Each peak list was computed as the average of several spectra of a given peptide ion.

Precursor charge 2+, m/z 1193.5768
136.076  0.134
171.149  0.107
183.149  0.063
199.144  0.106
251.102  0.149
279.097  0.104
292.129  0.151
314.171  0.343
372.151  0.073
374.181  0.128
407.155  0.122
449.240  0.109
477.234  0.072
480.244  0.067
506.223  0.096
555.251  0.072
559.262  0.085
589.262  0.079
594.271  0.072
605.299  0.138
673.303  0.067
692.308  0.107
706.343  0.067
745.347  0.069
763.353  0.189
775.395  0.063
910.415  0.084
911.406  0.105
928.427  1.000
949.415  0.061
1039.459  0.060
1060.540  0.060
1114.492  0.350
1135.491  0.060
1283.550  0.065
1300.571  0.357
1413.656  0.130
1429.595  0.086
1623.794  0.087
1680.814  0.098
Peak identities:
ion	m/z
imm. Y	136.076
a2	171.149
b2	199.144
int. DY-CO	251.102
int. DY	279.097
int. YQ	292.129
b3	314.171
y3	374.181
int. DYQ	407.155
a4	449.240
b4	477.234
int. VDYQ	506.223
int. PGTNGQ	555.251
y5	559.262
b5	605.299
y6	673.303
b6	706.343
b7-H2O	745.347
y9-H2O	910.415
y9-NH3	911.406
y9	928.427
y10-H2O	1039.459
y11	1114.492
y12-NH3	1283.550
y12	1300.571
y13	1413.656
y15	1623.794
y16	1680.814
Proposed peptide: VVDYQTGPIIWGEPGTNGQHAF
Confidence: 0.99
Explained intensity: 82%; Cleavages seen: 13 of 21; Source protein: Glucose-6-phosphate isomerase (pgi, P0A6T1); Location: 367-388; Protein's organism: Escherichia coli; Order not shown by the fragments: P8-I9, G12-E13, P14-T16, G18-Q19, H20-F22

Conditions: Sample: Escherichia coli. Precursor fragmentation: HCD.